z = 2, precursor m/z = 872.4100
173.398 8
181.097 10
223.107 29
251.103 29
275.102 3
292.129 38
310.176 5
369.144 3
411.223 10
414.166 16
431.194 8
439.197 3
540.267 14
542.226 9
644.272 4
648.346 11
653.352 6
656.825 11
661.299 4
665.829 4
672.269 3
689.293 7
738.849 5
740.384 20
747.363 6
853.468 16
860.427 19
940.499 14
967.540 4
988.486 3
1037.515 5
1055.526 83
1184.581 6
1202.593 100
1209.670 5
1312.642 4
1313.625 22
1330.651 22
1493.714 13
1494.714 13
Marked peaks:
310.176: y(2) +YK
411.223: y(3) +T
540.267: y(4) +E
653.352: y(5) +I
740.384: y(6) +S
853.468: y(7) +L
940.499: y(8) +S
1055.526: y(9) +N[Deamidated]
1202.593: y(10) +F
1330.651: y(11) +Q
665.829: y(11)++
1493.714: y(12) +Y
747.363: y(12)++
251.103: b(2) +SY
414.166: b(3) +Y
542.226: b(4) +Q
689.293: b(5) +F
1037.515: y(9)-H2O
1184.581: y(10)-H2O
1312.642: y(11)-H2O
1313.625: y(11)-NH3
656.825: y(11)-H2O++
738.849: y(12)-NH3++
672.269: b(5)-NH3
223.107: a(2)
661.299: a(5)
292.129: internal YQ
439.197: internal YQF
1494.714: y(12) iso1
ID: SYYQFN[Deamidated]SLSIETYK (confidence 0.99)
Modifications: deamidation on N6; Molecular formula: C81H114N16O27; Precursor mass error: +0.9 ppm; Intensity explained: 87%; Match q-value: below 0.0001; Measured neutral mass: 1742.805 Da; Stretches of unproven order: S1-Y2, Y13-K14

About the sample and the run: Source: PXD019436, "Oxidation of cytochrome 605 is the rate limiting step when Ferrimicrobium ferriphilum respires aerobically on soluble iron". The sample comes from Ferrimicrobium acidiphilum DSM 19497. The sample: run type: fraction series; strain: DSM 19497; material: cells; fraction: basic reverse phase fraction 10. For digestion, trypsin was used. Instrument: Orbitrap Fusion (fragmentation by HCD).